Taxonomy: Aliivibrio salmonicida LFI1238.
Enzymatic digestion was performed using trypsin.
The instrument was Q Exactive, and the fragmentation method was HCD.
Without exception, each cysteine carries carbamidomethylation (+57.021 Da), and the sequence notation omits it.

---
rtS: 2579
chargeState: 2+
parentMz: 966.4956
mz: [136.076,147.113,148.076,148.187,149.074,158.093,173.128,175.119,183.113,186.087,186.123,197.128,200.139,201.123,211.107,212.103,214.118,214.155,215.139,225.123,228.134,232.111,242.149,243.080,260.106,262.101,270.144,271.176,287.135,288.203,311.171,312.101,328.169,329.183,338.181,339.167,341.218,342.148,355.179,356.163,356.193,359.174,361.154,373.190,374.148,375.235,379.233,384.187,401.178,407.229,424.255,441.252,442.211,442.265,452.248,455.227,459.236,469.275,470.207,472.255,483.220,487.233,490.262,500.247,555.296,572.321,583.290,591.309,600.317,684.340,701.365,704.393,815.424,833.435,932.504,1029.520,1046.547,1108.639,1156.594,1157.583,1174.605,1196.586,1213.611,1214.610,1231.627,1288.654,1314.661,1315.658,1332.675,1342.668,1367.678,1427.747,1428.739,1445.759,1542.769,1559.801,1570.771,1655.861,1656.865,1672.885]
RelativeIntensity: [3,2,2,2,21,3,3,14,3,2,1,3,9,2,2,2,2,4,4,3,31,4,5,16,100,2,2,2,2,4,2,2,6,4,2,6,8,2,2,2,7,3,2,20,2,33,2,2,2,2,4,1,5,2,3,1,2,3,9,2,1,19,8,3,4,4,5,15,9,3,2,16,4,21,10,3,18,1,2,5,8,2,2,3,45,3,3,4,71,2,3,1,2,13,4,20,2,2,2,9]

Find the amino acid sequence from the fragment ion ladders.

For precursor m/z 966.4956 and charge 2+: neutral mass 1930.977 Da.

y ladder as read from the C-terminus, with water plus a proton (19.018) as the base:
y1 175.119: +156.101 = R
y2 288.203: +113.084 = L/I
y3 375.235: +87.032 = S
y4 490.262: +115.027 = D
y5 591.309: +101.047 = T
y6 704.393: +113.084 = L/I
y7 833.435: +129.042 = E
y8 932.504: +99.069 = V
y9 1046.547: +114.043 = N
y10 1174.605: +128.058 = Q
y11 1231.627: +57.022 = G
y12 1332.675: +101.048 = T
y13 1445.759: +113.084 = L/I
y14 1559.801: +114.042 = N
y15 1672.885: +113.084 = L/I
From the end of the y ladder to the whole peptide (MH+): 259.10 = a gap that fits C(+57.02) + V, or M + Q (order open)

b ladder as read from the N-terminus, with a proton (1.007) as the base:
b2 260.106: +259.099 = a gap that fits C(+57.02) + V, or M + Q (order open)
b3 373.190: +113.084 = L/I
b4 487.233: +114.043 = N
b5 600.317: +113.084 = L/I
b6 701.365: +101.048 = T

What the steps support is <259.099>LNLTGQNVELTDSLR; they leave the rest open. Mass does not tell L from I, so L stands for either.

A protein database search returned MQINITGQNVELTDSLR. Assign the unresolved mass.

Gap 259.099 -> MQ (259.099)
Calculated mass 1930.978 Da; observed 1930.977 Da.

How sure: almost certain, 99%
Fragment ions: 260.11 b_2, 1332.68 y_12, 1231.63 y_11, 375.24 y_3, 228.13 int. IN, 833.44 y_7, 1559.80 y_14, 373.19 b_3, 487.23 b_4, 1046.55 y_9, 243.08 b_2-NH3, 704.39 y_6, 591.31 y_5, 175.12 y_1, 1445.76 y_13, 932.50 y_8, 600.32 b_5, 200.14 int. IN-CO, 1672.89 y_15, 470.21 b_4-NH3, 490.26 y_4, 1174.61 y_10, 341.22 int. INI, 356.19 int. QIN, 242.15 int. QI, 1157.58 y_10-NH3, 583.29 b_5-NH3, 1315.66 y_12-NH3, 288.20 y_2, 1542.77 y_14-NH3, 572.32 a_5, 329.18 int. NIT, 232.11 a_2, 215.14 int. IT, 214.16 int. QI-CO, 815.42 y_7-H2O, 1214.61 y_11-NH3, 183.11 int. SL-H2O, 197.13 int. IT-H2O, 1314.66 y_12-H2O, 173.13 int. SL-CO, 1029.52 y_9-NH3, 684.34 b_6-NH3, 158.09 y_1-NH3, 469.28 int. QINI, 459.24 a_4, 201.12 int. SL, 186.09 int. GQ, 311.17 int. NIT-H2O, 356.16 b_3-NH3, 355.18 b_3-H2O, 1428.74 y_13-NH3, 214.12 int. NV, 1656.87 y_15-NH3 M+1, 701.37 b_6, 442.27 int. INIT, 401.18 int. TGQN, 271.18 y_2-NH3, 287.14 int. TGQ, 472.26 y_4-H2O, 1156.59 y_10-H2O, 1213.61 y_11-H2O, 1655.86 y_15-NH3, 1427.75 y_13-H2O, 186.12 int. NV-CO